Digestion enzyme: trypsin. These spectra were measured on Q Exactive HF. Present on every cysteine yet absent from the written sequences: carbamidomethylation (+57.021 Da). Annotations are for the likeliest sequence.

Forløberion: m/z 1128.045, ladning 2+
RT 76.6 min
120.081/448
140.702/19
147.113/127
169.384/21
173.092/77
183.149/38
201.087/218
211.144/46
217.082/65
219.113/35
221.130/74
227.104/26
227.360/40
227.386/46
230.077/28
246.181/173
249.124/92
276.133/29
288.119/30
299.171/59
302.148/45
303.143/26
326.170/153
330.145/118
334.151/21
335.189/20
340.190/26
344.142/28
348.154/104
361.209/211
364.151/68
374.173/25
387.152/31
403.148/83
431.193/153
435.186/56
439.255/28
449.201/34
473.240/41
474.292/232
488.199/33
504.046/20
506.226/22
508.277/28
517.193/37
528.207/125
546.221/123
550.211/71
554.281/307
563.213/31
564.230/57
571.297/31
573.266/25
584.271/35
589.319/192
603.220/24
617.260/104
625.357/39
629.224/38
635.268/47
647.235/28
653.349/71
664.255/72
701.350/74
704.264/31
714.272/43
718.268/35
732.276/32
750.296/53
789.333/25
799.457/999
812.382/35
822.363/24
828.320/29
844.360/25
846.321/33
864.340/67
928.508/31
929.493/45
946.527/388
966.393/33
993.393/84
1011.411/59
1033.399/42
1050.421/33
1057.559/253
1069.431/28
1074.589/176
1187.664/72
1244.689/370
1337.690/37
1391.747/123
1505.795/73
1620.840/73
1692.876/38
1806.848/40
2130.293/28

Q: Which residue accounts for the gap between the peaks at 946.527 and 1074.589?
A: A difference of 128.062 is observed; it matches glutamine (Q), residue mass 128.059.

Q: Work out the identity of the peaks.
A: imm F 120.08, y1+ 147.11, a2+ 173.09, PL-CO internal 183.15, b2+ 201.09, PL internal 211.14, TD internal 217.08, AF internal 219.11, FT-CO internal 221.13, DN internal 230.08, y2+ 246.18, FT internal 249.12, QF internal 276.13, TDA internal 288.12, GIQ internal 299.17, PLD internal 326.17, b3-H2O+ 330.15, b3+ 348.15, y3+ 361.21, FTD internal 364.15, TDAD internal 403.15, b4-H2O+ 431.19, AFTD internal 435.19, PLDL internal 439.26, b4+ 449.20, FPLD internal 473.24, y4+ 474.29, b5-H2O+ 546.22, PLDLD internal 554.28, b5+ 564.23, y5+ 589.32, b6-H2O+ 617.26, b6+ 635.27, PLDLDV internal 653.35, b7-H2O+ 732.28, b7+ 750.30, y7+ 799.46, b8-H2O+ 846.32, b8+ 864.34, y8-H2O+ 928.51, y8-NH3+ 929.49, y8+ 946.53, b9-H2O+ 993.39, b9+ 1011.41, b10-H2O+ 1050.42, y9-NH3+ 1057.56, y9+ 1074.59, y10+ 1187.66, y11+ 1244.69, y12+ 1391.75, y13+ 1505.80, y14+ 1620.84

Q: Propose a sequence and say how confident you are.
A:
1) EAFTDADNFGIQFPLDLDVK (0.99)

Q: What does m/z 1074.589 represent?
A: For m/z 1074.589, the assignment is y9+: the last 9 residues (QFPLDLDVK), charge 1+.

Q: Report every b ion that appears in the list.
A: b2, b3, b4, b5, b6, b7, b8 and b9.

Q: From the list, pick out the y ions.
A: y1, y2, y3, y4, y5, y7, y8, y9, y10, y11, y12, y13 and y14.